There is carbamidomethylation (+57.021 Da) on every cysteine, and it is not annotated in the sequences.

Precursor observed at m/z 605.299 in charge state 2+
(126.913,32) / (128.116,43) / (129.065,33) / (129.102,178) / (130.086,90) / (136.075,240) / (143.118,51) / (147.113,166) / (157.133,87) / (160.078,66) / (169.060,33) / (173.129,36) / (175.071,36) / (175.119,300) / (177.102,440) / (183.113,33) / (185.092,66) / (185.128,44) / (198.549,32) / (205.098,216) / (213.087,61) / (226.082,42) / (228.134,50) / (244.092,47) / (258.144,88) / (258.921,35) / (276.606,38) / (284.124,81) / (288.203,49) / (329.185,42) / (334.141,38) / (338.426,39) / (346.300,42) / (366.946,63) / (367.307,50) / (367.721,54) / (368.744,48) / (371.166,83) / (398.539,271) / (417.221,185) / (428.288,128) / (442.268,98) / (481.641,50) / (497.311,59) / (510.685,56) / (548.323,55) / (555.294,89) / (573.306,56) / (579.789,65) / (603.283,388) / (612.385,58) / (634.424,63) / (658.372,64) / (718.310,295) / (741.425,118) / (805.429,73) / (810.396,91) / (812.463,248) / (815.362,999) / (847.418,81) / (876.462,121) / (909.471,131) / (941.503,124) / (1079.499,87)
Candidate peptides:
- GFEAEQM(+15.99)LLR, 99%
Elemental formula: C52H84N14O17S
Share of listed intensity explained: 25%
Bonds covered: 6 of 9
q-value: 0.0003
Observed mass: 1208.583 Da
Residues whose order the peaks leave open: G1-F2, E5-Q6, M7-L8
Fragment assignments:
175.119  y1
177.102  a2
205.098  b2
288.203  y2
334.141  b3
548.323  y4
612.385  y5-CH4SO
741.425  y6-CH4SO
805.429  y6
812.463  y7-CH4SO
876.462  y7
941.503  y8-CH4SO
Further peaks fit a co-eluting peptide: LASGLMIANEPDADNQR (3+), giving b2 185.128, b4 329.185, y3 417.221, b5 442.268, b6 573.306, y5 603.283, y6 718.310, y7 815.362

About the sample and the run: Biological source: Schistosoma mansoni. Sample details: material: esophageal fragment of adult worm; time: adult, 45 days after mouse infection. enzyme=trypsin. The instrument used was Q Exactive HF.